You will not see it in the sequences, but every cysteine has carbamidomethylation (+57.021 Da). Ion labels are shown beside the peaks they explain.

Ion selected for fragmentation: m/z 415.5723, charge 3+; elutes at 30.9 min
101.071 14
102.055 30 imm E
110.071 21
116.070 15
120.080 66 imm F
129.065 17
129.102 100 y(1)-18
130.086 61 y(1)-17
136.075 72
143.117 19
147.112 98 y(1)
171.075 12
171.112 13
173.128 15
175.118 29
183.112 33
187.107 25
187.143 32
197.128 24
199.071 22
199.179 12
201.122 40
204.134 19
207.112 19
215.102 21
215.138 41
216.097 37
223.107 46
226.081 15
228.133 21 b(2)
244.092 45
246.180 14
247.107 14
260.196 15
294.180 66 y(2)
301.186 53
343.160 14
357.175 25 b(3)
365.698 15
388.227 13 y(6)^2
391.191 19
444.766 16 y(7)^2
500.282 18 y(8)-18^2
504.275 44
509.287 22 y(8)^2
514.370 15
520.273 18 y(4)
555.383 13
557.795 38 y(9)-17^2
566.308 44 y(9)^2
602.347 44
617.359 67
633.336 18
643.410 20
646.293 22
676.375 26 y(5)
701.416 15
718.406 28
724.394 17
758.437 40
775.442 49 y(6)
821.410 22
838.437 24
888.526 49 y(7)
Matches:
1. INELVRPEFK: confident, 99%
Molecular formula: C57H93N15O16
Precursor error: +2.1 ppm
Matched intensity: 39%
Cleavages seen: 8 of 9
Precursor neutral mass: 1243.695 Da

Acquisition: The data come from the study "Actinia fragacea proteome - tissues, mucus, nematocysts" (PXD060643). The origin of the sample is Actinia fragacea. Sample details: extract: SDT buffer protein extract, trypsin digest. Proteolysis: trypsin. The mass spectrometer was Q Exactive HF.